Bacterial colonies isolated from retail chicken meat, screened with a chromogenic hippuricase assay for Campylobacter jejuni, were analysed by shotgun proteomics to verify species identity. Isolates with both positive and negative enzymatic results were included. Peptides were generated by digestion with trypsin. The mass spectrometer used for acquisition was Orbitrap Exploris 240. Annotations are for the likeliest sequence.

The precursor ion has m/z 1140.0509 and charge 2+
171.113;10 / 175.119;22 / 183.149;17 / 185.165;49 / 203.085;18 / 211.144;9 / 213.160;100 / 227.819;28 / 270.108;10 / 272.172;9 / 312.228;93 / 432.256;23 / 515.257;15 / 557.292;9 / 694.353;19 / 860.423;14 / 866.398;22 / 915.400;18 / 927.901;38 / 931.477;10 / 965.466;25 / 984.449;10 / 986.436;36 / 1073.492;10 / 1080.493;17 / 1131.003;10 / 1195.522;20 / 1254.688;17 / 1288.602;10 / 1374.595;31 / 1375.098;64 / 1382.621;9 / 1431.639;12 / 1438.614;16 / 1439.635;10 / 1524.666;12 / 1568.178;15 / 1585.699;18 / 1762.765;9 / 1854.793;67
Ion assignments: y1+ +R (175.119) | y4+ +SVA (432.256) | y6+ +FD (694.353) | y8+ +GD (866.398) | y9+ +V (965.466) | y10+ +D (1080.493) | y11+ +D (1195.522) | y13+ +GW (1438.614) | y14+ +F (1585.699) | y17+ +PGD (1854.793) | y17++ (927.901) | y18++ +I (984.449) | b2+ +VI (213.160) | b3+ +V (312.228) | a2+ (185.165) | int VA (171.113) | int IP-CO (183.149) | int IP (211.144) | int PGD (270.108)
Matches:
1) VIVIPGDFGWDDVGDFDSVAR (99%)
Chemical formula: C104H151N25O33; Monoisotopic mass: 2278.0906 Da; Error: -1.5 ppm; Measured neutral mass: 2278.087 Da; Order taken from the database: V1-I2, P5-D7, G9-W10, G14-D15, F16-D17, S18-A20